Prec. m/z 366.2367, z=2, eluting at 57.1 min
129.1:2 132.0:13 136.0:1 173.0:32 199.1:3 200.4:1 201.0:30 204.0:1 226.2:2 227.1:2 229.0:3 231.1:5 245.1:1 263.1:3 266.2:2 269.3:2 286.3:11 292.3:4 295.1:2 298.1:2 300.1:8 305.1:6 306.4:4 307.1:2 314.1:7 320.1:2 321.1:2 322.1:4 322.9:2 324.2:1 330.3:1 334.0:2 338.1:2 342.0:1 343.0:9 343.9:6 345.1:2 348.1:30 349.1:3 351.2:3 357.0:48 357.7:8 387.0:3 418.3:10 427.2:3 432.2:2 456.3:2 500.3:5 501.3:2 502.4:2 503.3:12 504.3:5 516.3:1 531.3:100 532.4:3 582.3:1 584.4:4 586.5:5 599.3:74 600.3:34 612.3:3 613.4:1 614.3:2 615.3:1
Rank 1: KTISAVL
Est. probability: 50%
Observed mass: 730.459 Da
Ion assignments:
m/z 132.0: y1
m/z 231.1: y2
m/z 343.0: b3
m/z 357.0: precursor-H2O 2+

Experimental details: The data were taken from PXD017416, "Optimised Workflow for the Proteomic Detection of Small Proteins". Protease: trypsin. Precursor fragmentation: CID. Low-resolution MS/MS; allow 0.5 m/z on fragment masses.